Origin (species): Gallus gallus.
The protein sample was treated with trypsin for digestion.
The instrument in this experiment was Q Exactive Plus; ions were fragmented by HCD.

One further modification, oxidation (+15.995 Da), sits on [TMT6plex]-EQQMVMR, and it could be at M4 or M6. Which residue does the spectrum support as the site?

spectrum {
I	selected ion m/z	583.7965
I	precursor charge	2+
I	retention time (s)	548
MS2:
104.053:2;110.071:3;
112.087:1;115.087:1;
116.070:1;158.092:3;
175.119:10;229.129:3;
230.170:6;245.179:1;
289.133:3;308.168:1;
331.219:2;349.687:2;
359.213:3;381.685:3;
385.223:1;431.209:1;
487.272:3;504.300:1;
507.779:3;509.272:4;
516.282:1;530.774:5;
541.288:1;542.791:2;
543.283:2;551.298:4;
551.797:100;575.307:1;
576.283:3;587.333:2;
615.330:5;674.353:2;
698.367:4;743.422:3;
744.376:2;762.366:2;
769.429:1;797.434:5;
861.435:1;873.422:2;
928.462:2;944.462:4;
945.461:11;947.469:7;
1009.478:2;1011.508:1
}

Compatible with b(4)+ at 762.366 and b(5)+ at 861.435: M4. Not compatible: M6. Site: M4. Peptide: [TMT6plex]-EQQM[Oxidation]VMR.

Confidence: secure, 99%
Assignments: 104.053: imm(M), 112.087: imm(R-NH3), 158.092: y(1)-NH3+, 175.119: y(1)+, 230.170: intact tag, 289.133: y(2)-NH3+, 331.219: a(1)+, 359.213: b(1)+, 487.272: b(2)+, 551.797: precursor-CH4SO++, 587.333: a(3)+, 615.330: b(3)+, 698.367: b(4)-CH4SO+, 762.366: b(4)+, 797.434: b(5)-CH4SO+, 861.435: b(5)+